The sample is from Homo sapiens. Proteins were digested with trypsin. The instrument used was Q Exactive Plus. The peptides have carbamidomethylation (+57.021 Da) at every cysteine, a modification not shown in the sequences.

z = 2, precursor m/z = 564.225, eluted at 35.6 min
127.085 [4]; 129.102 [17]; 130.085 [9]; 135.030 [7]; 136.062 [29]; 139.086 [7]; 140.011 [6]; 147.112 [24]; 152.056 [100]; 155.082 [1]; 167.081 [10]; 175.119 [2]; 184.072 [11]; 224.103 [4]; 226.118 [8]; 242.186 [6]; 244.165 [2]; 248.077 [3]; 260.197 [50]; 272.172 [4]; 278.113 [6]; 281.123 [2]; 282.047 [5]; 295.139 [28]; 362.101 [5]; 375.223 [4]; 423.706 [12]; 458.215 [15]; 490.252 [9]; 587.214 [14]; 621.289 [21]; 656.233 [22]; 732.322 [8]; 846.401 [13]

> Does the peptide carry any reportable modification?
Yes - phosphorylation on S3.

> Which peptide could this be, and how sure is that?
GGS(ph)PQMDDIK
Posterior probability: 0.99

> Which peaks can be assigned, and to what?
129.102 = y1-H2O | 130.085 = y1-NH3 | 147.112 = y1 | 184.072 = b3-H3PO4 | 242.186 = y2-H2O | 260.197 = y2 | 281.123 = b4-H3PO4 | 282.047 = b3 | 362.101 = internal-MDD | 375.223 = y3 | 423.706 = y7^2+ | 458.215 = y8-H3PO4^2+ | 490.252 = y4 | 587.214 = internal-PQMDD | 621.289 = y5 | 732.322 = y6-NH3 | 846.401 = y7

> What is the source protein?
Translation initiation factor eIF2B subunit epsilon (EIF2B5, Q13144), residues 542 to 551.